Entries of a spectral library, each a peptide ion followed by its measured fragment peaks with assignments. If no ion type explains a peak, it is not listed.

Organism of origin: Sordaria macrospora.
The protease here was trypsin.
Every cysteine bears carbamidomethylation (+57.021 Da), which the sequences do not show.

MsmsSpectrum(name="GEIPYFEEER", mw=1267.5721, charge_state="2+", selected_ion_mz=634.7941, productMz=[102.055, 120.081, 136.076, 159.076, 175.119, 187.071, 211.145, 233.128, 261.123, 272.162, 300.154, 304.161, 408.190, 433.205, 485.219, 537.233, 541.760, 562.248, 709.314, 872.375, 952.395, 969.433, 1082.502], I=[1.1, 3.9, 6.1, 9.8, 9.0, 26.9, 1.0, 26.2, 13.3, 3.2, 3.9, 8.9, 2.8, 4.1, 33.0, 2.1, 2.2, 8.7, 42.1, 34.0, 3.2, 100.0, 2.6], assignment=["imm E", "imm F", "imm Y", "a2", "y1", "b2", "IP internal", "PY-CO internal", "PY internal", "a3", "b3", "y2", "PYF internal", "y3", "y7(2+)", "PYFE internal", "y8(2+)", "y4", "y5", "y6", "y7-NH3", "y7", "y8"])
Assignment confidence: 0.99